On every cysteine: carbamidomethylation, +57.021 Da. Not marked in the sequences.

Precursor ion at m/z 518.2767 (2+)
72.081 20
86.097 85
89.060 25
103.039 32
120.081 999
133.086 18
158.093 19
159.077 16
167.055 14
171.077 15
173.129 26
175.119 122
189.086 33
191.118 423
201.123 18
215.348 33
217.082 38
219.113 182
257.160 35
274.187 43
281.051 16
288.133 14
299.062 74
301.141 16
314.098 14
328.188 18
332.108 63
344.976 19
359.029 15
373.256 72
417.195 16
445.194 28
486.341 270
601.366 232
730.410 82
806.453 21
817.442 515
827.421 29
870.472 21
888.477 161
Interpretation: FASEDLVVR [very strong, 99%]
PTMs: none
Theoretical neutral mass: 1034.5397 Da
Precursor mass error: -0.8 ppm
Matched intensity: 90%
Bonds covered: 8 of 8
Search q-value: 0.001
Source protein: Aggrecan core protein (Acan, Q61282)
Residues: 459-467
Residues whose order the peaks leave open: none
Explained peaks: immonium V (72.081), immonium L/I (86.097), immonium F (120.081), y1-NH3 (158.093), internal AS (159.077), y1 (175.119), internal SE-CO (189.086), a2 (191.118), internal SE (217.082), b2 (219.113), y2-NH3 (257.160), y2 (274.187), b3-H2O (288.133), internal SED-H2O (314.098), internal DLV (328.188), internal SED (332.108), y3 (373.256), internal SEDL (445.194), y4 (486.341), y5 (601.366), y6 (730.410), y7 (817.442), y8-H2O (870.472), y8 (888.477)

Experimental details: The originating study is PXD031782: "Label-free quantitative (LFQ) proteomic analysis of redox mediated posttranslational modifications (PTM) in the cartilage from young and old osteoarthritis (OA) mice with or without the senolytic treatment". The origin of the sample is Mus musculus. Sample details: strain: C57BL/6; material: knee joint cartilage; health: osteoarthritis (anterior cruciate ligament transection). Digestion: trypsin. The experiment used Q Exactive HF as its mass spectrometer.